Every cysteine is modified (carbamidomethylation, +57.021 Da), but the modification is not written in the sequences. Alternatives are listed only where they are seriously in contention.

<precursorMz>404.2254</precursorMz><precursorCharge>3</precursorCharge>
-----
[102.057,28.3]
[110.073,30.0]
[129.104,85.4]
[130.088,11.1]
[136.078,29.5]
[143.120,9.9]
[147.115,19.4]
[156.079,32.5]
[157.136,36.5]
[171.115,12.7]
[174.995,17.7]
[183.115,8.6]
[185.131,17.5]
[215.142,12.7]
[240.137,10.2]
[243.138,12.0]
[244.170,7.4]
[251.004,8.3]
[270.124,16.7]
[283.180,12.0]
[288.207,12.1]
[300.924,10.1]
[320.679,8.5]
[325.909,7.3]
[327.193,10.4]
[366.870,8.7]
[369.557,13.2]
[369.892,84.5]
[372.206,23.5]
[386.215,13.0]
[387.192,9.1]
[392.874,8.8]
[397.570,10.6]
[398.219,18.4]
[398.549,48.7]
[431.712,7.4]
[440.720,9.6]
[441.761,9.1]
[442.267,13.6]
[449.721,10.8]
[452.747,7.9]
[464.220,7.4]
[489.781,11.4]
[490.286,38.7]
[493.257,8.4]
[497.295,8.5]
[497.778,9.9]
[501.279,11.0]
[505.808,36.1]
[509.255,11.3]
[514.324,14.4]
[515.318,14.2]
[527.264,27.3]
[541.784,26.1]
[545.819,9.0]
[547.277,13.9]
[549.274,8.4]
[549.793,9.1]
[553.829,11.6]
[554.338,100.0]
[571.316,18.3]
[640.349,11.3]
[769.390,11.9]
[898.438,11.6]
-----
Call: KALEEIEKNH - secure, 99%
Elemental formula: C52H87N15O18
Precursor error: +15.7 ppm
Source protein: DUF1093 domain-containing protein (CKN69_01785, A0A2R7ZZC0)
Position in protein: 109-118
Protein's organism: Carnobacterium divergens
Neutral mass: 1209.654 Da
Marked peaks:
- y1, 156.079
- y2, 270.124
- y3, 398.219
- y4, 527.264
- y5, 640.349
- y5^2, 320.679
- y6, 769.390
- y7, 898.438
- y7^2, 449.721
- y9^2, 541.784
- b4, 442.267
- b5, 571.316
- y4-H2O, 509.255
- y7-H2O^2, 440.720
- b2-NH3, 183.115
- prec-NH3^3, 398.549
- imm. E, 102.057
- imm. H, 110.073

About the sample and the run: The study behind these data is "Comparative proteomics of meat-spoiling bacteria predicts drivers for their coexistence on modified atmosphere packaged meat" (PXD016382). Conditions of this sample: material: bacterial cells; medium: meat simulation medium; time: exponential growth phase. The peptides result from digestion with trypsin. MS/MS on Q Exactive HF-X, fragmentation by HCD.